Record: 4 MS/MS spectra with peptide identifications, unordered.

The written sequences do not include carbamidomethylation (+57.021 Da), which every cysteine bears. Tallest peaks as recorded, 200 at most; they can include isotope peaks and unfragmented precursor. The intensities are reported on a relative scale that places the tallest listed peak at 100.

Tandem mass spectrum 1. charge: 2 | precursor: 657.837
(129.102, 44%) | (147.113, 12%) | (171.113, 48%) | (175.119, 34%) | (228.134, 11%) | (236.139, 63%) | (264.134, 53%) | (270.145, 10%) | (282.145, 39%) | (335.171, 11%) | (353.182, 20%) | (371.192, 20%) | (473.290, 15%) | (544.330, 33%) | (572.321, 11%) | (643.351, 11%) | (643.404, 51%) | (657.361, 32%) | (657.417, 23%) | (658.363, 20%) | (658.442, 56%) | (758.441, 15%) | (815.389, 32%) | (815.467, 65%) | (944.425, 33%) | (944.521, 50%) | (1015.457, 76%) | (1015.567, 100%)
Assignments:
y6	643.40
b2-H2O	282.15
y1	175.12
y5	544.33
b3-H2O	353.18
b3	371.19
y4	473.29
y7	758.44
y11++	572.32
Sequence: (+42.01)-EKAEGDVAALNR, 0.90
Elemental formula: C54H91N17O21 | Organism: Homo sapiens

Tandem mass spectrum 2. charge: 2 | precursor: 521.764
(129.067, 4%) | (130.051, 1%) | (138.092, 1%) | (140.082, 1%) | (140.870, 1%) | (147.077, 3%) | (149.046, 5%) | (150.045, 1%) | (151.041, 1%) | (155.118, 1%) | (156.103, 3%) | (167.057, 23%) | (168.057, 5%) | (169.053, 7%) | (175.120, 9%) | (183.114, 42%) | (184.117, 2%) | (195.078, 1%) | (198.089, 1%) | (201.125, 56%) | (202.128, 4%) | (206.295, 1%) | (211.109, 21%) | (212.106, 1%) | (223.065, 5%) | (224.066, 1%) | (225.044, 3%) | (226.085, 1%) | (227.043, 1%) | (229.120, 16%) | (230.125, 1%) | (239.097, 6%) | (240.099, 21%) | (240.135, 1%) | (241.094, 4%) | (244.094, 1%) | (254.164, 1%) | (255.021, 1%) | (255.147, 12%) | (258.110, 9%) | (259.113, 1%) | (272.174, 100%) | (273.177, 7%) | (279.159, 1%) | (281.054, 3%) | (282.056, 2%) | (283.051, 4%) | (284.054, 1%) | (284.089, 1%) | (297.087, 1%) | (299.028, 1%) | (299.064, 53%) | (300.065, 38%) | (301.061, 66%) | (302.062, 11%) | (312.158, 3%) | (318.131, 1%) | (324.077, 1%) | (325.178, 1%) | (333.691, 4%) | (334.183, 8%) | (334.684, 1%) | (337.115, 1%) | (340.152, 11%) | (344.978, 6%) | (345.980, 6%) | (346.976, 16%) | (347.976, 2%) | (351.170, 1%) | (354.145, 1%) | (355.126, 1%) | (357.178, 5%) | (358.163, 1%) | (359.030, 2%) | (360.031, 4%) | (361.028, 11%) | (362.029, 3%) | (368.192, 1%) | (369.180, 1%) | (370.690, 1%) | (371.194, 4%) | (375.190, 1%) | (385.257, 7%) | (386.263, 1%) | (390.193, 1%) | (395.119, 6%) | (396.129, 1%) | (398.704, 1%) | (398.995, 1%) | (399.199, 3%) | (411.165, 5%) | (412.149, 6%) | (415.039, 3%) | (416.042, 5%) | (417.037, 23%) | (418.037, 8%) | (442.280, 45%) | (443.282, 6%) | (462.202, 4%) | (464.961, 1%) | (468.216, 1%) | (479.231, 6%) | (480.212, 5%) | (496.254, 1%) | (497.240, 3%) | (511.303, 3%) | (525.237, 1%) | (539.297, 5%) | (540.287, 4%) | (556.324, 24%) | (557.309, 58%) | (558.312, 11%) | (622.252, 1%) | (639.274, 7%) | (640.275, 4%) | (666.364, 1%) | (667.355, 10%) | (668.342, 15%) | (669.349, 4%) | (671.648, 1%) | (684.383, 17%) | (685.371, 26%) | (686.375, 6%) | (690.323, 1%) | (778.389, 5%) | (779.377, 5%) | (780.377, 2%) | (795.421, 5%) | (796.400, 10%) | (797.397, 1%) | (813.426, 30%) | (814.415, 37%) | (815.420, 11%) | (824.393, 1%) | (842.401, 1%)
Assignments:
y2	272.17
y5	557.31
a2	201.13
y4	442.28
y7	814.42
y6	685.37
b2-H2O	211.11
internal-EQ-H2O	240.10
b2	229.12
y6-NH3	668.34
y2-NH3	255.15
y5 13C	558.31
y7 13C	815.42
b3-H2O	340.15
y7-H2O	796.40
y1	175.12
internal-EQ	258.11
y3	385.26
y2 13C	273.18
y6 13C	686.38
y4 13C	443.28
internal-VEQ	357.18
y5-NH3	540.29
a2 13C	202.13
y6-NH3 13C	669.35
y7-NH3++	399.20
b3	358.16
y7-H2O 13C	797.40
b4-H2O	468.22
y7-H2O++	398.70
y3 13C	386.26
y5++	279.16
internal-QN(+0.98)	244.09
b2 13C	230.13
y2-H2O	254.16
internal-EQ 13C	259.11
Sequence: EVEQN(+0.98)GIPR, 0.99
Elemental formula: C43H71N13O17 | Organism: Homo sapiens

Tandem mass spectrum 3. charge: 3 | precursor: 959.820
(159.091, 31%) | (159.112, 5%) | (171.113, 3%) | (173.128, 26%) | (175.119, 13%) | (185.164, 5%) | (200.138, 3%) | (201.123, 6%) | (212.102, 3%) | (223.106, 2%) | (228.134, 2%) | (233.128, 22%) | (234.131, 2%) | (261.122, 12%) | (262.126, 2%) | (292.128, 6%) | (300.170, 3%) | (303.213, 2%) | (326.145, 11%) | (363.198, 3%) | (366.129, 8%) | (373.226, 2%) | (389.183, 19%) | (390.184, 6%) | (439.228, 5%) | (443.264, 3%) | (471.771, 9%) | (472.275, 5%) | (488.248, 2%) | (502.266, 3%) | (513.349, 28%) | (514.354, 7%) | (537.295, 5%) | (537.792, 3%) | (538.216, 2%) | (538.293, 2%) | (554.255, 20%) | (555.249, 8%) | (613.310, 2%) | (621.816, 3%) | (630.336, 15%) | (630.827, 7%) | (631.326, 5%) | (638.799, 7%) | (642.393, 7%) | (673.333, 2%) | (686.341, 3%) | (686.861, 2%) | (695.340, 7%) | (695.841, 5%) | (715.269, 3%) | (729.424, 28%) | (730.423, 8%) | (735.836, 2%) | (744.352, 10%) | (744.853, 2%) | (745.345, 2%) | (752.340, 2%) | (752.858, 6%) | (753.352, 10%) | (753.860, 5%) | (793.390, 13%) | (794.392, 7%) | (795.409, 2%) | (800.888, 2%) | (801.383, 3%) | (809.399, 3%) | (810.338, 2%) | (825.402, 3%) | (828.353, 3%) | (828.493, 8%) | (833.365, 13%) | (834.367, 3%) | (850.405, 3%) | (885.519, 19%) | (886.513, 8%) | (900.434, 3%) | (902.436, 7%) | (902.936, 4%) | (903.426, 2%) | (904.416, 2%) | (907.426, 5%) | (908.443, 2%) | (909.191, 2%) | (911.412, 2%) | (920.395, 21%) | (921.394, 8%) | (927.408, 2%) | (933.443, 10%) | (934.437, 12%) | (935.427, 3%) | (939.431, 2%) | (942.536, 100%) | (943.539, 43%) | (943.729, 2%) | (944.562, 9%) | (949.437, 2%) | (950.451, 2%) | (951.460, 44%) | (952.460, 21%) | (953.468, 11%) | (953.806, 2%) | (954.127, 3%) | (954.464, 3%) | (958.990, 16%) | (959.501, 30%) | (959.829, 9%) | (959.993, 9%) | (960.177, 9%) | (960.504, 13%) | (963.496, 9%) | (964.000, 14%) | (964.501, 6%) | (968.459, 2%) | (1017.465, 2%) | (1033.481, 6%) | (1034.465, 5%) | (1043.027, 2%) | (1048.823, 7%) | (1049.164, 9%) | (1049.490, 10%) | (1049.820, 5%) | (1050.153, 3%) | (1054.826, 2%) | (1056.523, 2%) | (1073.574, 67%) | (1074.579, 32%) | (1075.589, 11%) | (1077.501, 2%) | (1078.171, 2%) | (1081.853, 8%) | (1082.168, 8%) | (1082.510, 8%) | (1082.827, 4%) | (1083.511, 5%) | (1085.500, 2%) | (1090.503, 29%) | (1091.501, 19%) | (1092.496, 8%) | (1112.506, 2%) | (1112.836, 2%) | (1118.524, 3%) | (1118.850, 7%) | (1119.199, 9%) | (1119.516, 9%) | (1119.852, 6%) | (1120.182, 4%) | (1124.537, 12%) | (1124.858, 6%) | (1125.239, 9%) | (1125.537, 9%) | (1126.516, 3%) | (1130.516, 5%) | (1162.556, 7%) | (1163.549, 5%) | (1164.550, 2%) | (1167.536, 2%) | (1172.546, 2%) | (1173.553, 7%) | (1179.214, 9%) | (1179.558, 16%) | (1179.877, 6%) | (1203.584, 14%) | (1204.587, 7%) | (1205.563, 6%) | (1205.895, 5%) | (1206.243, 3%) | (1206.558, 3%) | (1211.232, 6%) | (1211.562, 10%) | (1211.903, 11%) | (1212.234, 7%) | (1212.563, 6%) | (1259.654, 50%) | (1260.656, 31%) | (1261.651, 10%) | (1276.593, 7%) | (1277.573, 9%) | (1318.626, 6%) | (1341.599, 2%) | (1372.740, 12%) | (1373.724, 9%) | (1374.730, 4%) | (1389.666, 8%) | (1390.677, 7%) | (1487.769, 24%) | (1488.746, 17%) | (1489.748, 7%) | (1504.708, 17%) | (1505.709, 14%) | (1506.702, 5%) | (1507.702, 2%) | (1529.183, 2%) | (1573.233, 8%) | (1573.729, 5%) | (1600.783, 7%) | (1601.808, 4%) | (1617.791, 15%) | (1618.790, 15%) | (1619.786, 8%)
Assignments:
y9	942.54
y10	1073.57
y11	1259.65
b8	951.46
y9 13C	943.54
y10 13C	1074.58
W immonium	159.09
y11 13C	1260.66
y4	513.35
y6	729.42
y13	1487.77
b8 13C	952.46
internal-PNNID	554.26
y8	885.52
b13	1504.71
b14 13C	1618.79
b14	1617.79
b13 13C	1505.71
y17++ 13C	964.00
y1	175.12
b6	793.39
b8-NH3	934.44
y12	1372.74
b8 13C2	953.47
y10 13C2	1075.59
internal-PNN	326.15
y11 13C2	1261.65
b8-H2O	933.44
y9++	471.77
y17++	963.50
y6 13C	730.42
b14 13C2	1619.79
y7	828.49
y5	642.39
b11	1276.59
b10	1162.56
b6 13C	794.39
b21-H2O++	1173.55
b11++	638.80
y4 13C	514.35
b12++	695.34
b15++	902.44
b13++	752.86
y17++ 13C2	964.50
internal-QY	292.13
b12++ 13C	695.84
b13 13C2	1506.70
internal-PNNI	439.23
y9++ 13C	472.28
y10++	537.30
b15++ 13C	902.94
y11-NH3++	621.82
b14++	809.40
y10++ 13C	537.79
y8++	443.26
b4	502.27
y3-NH3++	200.14
b7	850.41
b8 13C3	954.46
b12-H2O++	686.34
internal-IW	300.17
b14-NH3++ 13C	801.38
internal-PN	212.10
b13 13C3	1507.70
b3	373.23
internal-NI	228.13
b14-NH3++	800.89
y2	303.21
y10++ 13C2	538.29
Sequence: KLMEQYGTPNNIDIWMGGVSEPLKR isolated at M+1, 0.90
Elemental formula: C127H202N34O38S2 | Organism: Homo sapiens

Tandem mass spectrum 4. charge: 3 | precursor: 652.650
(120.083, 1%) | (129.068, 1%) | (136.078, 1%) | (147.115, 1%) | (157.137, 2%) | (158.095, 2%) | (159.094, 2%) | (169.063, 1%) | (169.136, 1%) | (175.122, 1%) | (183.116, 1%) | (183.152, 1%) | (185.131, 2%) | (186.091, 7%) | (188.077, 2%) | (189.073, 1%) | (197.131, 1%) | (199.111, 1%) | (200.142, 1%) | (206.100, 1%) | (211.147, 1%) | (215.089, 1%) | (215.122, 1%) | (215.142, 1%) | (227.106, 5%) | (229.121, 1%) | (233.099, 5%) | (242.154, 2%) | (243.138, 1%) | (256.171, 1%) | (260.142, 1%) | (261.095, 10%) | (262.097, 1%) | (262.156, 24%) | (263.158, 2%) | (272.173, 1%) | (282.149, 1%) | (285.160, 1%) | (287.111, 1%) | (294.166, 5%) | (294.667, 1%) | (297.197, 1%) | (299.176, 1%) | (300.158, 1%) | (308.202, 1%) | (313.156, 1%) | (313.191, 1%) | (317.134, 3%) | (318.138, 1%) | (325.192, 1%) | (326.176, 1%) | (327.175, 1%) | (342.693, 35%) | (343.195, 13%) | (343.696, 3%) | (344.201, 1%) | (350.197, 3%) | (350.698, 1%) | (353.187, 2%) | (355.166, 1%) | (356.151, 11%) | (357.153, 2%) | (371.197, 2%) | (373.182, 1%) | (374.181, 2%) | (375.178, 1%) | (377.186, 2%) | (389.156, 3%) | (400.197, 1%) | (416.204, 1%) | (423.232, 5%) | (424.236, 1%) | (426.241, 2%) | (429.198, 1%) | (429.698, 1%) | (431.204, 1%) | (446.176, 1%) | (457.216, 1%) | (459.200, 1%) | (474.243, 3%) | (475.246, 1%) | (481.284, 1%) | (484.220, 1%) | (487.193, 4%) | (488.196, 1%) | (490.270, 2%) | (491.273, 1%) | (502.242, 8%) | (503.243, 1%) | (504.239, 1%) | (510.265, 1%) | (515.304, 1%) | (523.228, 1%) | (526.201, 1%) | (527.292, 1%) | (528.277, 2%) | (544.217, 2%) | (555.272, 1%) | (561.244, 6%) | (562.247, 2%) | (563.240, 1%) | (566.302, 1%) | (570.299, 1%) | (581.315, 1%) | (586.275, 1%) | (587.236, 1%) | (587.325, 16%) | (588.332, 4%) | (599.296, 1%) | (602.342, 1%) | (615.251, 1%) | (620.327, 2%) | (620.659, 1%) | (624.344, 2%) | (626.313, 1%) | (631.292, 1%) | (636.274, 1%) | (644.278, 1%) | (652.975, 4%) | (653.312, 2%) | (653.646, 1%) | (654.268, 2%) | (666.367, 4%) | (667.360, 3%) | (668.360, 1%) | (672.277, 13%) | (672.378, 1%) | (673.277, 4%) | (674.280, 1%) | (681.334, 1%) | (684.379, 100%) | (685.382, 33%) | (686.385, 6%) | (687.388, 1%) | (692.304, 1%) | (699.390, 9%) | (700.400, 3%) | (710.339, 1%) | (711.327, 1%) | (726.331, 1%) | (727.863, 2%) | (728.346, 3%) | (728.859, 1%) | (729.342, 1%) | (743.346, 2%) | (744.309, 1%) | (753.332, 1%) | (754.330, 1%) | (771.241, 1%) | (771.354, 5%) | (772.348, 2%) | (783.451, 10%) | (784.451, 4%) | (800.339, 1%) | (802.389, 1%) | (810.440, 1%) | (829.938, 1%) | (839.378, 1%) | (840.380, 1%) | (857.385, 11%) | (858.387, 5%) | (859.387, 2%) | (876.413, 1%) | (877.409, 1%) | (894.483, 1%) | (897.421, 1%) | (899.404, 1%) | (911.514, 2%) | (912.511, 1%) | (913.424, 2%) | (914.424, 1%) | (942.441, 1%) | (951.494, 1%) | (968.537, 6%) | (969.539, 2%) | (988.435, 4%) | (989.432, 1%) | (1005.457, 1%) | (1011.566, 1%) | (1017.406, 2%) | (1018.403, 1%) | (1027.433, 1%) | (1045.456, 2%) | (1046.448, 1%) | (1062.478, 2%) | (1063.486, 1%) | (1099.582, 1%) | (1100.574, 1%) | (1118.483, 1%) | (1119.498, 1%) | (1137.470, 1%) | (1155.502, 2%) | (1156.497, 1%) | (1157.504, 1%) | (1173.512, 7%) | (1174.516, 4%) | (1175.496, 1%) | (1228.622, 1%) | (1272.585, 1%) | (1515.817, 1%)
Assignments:
y6	684.38
y6++	342.69
y6 13C	685.38
y2	262.16
y5	587.33
y6++ 13C	343.20
internal-PEEMGQ	672.28
b8	857.39
internal-PEE	356.15
y7	783.45
b2	261.10
b5	502.24
internal-GQ	186.09
b11	1173.51
y6 13C2	686.39
y9	968.54
b8 13C	858.39
y5++	294.17
a2	233.10
internal-PE	227.11
internal-PPLD	423.23
internal-PEEMGQ 13C	673.28
internal-PEEM	487.19
y7 13C	784.45
y5 13C	588.33
b11 13C	1174.52
y6-H2O	666.37
b9	988.44
b7	728.35
internal-MGQ	317.13
a5	474.24
y6++ 13C2	343.70
y3	377.19
b10	1045.46
internal-PEEMG	544.22
y4	490.27
y9 13C	969.54
y2 13C	263.16
b11-H2O	1155.50
internal-PEE 13C	357.15
internal-ELGA	371.20
y13++	727.86
y1-NH3	158.10
y8	911.51
b8 13C2	859.39
b3	374.18
internal-LGA	242.15
b9 13C	989.43
b5 13C	503.24
internal-PLD	326.18
y10	1099.58
y1	175.12
y8 13C	912.51
internal-PE-CO	199.11
internal-PEEMGQ 13C2	674.28
b11-H2O 13C	1156.50
b8-H2O	839.38
internal-PPLD 13C	424.24
b12	1272.59
internal-PEEM 13C	488.20
a5 13C	475.25
internal-VP	197.13
internal-EMGQ	446.18
y11	1228.62
b2 13C	262.10
y8-NH3	894.48
internal-PL	211.15
b4	431.20
internal-GAPE	355.17
b8-H2O 13C	840.38
internal-MGQ 13C	318.14
internal-QVP	325.19
internal-GA	129.07
b10-H2O	1027.43
internal-EL-CO	215.14
y4 13C	491.27
b6	599.30
internal-ELG	300.16
y6 13C3	687.39
internal-EL	243.14
y5-NH3	570.30
b11-H2O 13C2	1157.50
internal-PPLDS	510.27
y6++ 13C3	344.20
internal-MGQV	416.20
internal-VP-CO	169.14
y5++ 13C	294.67
internal-PL-CO	183.15
internal-ELG-H2O	282.15
internal-MG	189.07
internal-LD	229.12
y5-H2O++	285.16
internal-PPL	308.20
Sequence: MELGAPEEMGQVPPLDSR, 0.99
Elemental formula: C82H134N22O29S2 | Organism: Homo sapiens

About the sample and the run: The sample analysed here came from Homo sapiens. Proteolysis: trypsin. The technique used to fragment the peptides was HCD.